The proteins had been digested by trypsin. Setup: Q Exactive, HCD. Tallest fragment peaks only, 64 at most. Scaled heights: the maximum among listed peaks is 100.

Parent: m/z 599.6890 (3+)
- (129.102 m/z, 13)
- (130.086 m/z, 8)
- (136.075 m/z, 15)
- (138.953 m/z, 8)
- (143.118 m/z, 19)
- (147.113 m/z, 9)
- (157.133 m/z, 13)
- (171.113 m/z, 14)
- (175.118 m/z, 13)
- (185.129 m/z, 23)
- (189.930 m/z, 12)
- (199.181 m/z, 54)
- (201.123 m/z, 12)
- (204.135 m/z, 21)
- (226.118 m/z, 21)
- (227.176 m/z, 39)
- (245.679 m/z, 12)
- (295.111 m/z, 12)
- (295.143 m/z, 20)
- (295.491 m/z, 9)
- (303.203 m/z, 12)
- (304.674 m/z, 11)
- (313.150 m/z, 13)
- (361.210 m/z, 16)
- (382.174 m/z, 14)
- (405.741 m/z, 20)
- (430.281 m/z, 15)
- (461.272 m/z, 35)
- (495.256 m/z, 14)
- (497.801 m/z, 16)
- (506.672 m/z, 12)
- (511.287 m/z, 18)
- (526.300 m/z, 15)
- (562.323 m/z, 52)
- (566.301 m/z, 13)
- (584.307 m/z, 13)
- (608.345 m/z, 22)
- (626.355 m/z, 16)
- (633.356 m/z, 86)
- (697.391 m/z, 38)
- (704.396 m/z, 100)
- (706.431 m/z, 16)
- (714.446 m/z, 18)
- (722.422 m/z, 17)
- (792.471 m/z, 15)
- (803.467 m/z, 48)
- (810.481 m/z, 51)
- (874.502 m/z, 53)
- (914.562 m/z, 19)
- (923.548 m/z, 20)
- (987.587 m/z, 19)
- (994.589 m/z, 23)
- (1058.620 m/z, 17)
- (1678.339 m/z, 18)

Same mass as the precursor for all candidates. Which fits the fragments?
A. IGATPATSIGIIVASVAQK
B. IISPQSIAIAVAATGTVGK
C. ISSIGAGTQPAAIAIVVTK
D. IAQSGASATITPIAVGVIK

Option B: IISPQSIAIAVAATGTVGK.

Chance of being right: 99%
Peak identities:
129.102 y1-H2O
130.086 y1-NH3
143.118 int(AV-CO)
147.113 y1
157.133 int(IA-CO)
171.113 int(AV)
185.129 int(IA)
199.181 a2
201.123 int(IS)
204.135 y2
226.118 int(PQ)
227.176 b2
295.143 int(SPQ-H2O)
303.203 y3
313.150 int(SPQ)
461.272 y5
562.323 y6
608.345 b6-H2O
626.355 b6
633.356 y7
704.396 y8
792.471 b8-H2O
803.467 y9
810.481 b8
874.502 y10
923.548 b9
987.587 y11
994.589 b10
1058.620 y12